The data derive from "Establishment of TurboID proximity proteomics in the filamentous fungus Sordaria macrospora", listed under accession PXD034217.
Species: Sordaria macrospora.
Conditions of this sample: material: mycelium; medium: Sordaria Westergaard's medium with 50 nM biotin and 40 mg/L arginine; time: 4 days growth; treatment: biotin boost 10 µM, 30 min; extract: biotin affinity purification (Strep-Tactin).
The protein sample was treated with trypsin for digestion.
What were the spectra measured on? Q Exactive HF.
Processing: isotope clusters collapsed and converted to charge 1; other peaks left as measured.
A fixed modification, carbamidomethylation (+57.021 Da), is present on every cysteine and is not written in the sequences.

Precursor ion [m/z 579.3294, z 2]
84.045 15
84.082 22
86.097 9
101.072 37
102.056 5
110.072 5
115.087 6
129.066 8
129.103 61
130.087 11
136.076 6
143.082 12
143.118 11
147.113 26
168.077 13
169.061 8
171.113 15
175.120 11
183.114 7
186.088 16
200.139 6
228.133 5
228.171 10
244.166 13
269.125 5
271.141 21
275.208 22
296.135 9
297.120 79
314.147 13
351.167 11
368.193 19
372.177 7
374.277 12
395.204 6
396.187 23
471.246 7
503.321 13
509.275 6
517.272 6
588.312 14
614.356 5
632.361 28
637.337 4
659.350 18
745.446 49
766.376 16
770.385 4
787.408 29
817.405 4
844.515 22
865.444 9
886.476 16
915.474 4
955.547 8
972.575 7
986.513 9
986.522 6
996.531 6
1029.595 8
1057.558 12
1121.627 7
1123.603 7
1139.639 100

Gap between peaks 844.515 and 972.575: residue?
A residue mass of 128.059, that of glutamine (Q), matches the observed gap of 128.060.

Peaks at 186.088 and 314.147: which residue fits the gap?
Gap: 128.059 | Match: glutamine (Q) | Residue mass: 128.059

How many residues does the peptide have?
10 residues in total.

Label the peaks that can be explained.
84.045 = E-H2O immonium, 84.082 = K-NH3 immonium, 86.097 = L/I immonium, 101.072 = a1, 102.056 = E immonium, 129.103 = y1-H2O, 130.087 = y1-NH3, 147.113 = y1, 168.077 = b2-H2O, 169.061 = b2-NH3, 186.088 = b2, 200.139 = int QV-CO, 228.133 = int QV, 228.171 = int VK, 275.208 = y2, 296.135 = b3-H2O, 297.120 = b3-NH3, 314.147 = b3, 372.177 = int LEE, 374.277 = y3, 395.204 = b4-H2O, 396.187 = b4-NH3, 471.246 = int VLEE, 503.321 = y4, 509.275 = b5-NH3, 614.356 = y5-H2O, 632.361 = y5, 637.337 = b6-H2O, 745.446 = y6, 766.376 = b7-H2O, 844.515 = y7, 865.444 = b8-H2O, 955.547 = y8-NH3, 972.575 = y8, 1029.595 = y9

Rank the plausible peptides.
QGQVLEEVKK (prob. 0.99)

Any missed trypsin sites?
The count is 1, after K9.

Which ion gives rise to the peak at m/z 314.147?
m/z: 314.147 | Ion: b3 | Description: the first 3 residues (QGQ), charge 1+